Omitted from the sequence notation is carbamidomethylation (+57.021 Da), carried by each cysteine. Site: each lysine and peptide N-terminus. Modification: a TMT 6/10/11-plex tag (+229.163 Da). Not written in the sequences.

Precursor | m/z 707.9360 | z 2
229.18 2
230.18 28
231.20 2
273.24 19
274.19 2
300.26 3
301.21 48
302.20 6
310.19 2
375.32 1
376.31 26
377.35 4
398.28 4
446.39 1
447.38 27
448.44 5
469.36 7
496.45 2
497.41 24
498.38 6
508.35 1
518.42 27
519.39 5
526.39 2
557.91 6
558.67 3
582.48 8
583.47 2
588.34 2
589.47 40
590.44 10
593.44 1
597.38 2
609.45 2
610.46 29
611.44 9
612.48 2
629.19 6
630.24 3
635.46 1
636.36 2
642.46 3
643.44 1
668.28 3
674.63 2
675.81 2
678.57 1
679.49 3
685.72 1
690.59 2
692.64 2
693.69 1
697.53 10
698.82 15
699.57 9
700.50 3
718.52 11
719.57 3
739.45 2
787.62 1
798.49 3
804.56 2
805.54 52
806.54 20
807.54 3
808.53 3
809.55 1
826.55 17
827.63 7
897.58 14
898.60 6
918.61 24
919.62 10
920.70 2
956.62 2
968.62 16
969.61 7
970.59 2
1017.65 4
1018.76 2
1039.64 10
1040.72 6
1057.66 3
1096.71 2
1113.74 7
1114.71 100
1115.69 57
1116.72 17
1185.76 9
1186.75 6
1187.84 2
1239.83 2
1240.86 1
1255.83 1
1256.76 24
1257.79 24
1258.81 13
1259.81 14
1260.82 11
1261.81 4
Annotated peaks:
* 273.24 = a1
* 301.21 = b1
* 376.31 = y1
* 377.35 = y1 iso1
* 398.28 = b2
* 447.38 = y2
* 448.44 = y2 iso1
* 469.36 = a3
* 497.41 = b3
* 498.38 = b3 iso1
* 518.42 = y3
* 519.39 = y3 iso1
* 557.91 = y9++
* 582.48 = a4
* 589.47 = y4
* 590.44 = y4 iso1
* 610.46 = b4
* 611.44 = b4 iso1
* 679.49 = b5-H2O
* 697.53 = b5
* 698.82 = precursor-H2O++
* 718.52 = y5
* 719.57 = y5 iso1
* 805.54 = y6
* 806.54 = y6 iso1
* 826.55 = b6
* 827.63 = b6 iso1
* 897.58 = b7
* 898.60 = b7 iso1
* 918.61 = y7
* 919.62 = y7 iso1
* 968.62 = b8
* 969.61 = b8 iso1
* 1017.65 = y8
* 1018.76 = y8 iso1
* 1039.64 = b9
* 1040.72 = b9 iso1
* 1096.71 = y9-H2O
* 1114.71 = y9
* 1115.69 = y9 iso1
Best hit: APVISEAAAK [0.99]
Mods: only the fixed ones
Elemental formula: C58[13C]8H113N13[15N]2O18
Calculated mass: 1413.8597 Da
Mass error: -1.6 ppm
Cleavages seen: 9 of 9
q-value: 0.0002
Residues the ladder does not order: none

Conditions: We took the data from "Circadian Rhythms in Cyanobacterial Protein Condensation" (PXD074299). Organism: Synechococcus elongatus PCC 7942 = FACHB-805. Experimental condition: strain: PCC 7942; time: dusk; extract: insoluble pellet fraction. Peptides were produced with trypsin as the protease. Instrument = Orbitrap Fusion Lumos; fragmentation = CID. The fragment scans are low resolution (about ±0.5 m/z).